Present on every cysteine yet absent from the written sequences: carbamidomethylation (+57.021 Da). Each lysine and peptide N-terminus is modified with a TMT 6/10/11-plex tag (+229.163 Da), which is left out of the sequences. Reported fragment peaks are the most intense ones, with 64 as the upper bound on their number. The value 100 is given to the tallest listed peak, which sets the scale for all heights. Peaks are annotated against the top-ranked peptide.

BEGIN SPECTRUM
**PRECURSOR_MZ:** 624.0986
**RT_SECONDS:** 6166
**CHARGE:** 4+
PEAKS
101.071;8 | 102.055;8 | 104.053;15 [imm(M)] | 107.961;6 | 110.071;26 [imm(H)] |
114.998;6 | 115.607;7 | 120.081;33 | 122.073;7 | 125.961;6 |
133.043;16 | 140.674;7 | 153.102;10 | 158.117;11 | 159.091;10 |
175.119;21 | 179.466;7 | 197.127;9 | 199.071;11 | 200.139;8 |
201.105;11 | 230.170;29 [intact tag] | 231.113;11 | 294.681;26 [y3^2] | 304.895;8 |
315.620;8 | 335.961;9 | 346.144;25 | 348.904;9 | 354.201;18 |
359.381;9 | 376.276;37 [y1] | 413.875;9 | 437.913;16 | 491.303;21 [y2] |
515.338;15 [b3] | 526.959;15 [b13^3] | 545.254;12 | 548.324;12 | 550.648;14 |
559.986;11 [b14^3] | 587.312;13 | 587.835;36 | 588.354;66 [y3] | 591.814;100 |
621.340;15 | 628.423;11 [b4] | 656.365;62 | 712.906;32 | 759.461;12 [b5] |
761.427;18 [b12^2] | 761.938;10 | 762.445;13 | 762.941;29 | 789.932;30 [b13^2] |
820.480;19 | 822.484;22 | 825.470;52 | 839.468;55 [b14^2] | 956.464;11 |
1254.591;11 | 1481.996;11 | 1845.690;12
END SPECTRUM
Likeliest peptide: SVVLMSHLGRPDGVPMPDK (confidence 0.99)
PTMs: only the fixed ones
Calculated monoisotopic mass: 2492.3649 Da
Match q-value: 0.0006
Neutral mass: 2492.365 Da
Order not fixed by the main ion series: S1-V3, S6-D12, P15-M16

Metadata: Origin (species): Felis catus. Experimental condition: material: kidney medulla. Proteolytic enzyme: trypsin. Instrument: Orbitrap Fusion Lumos.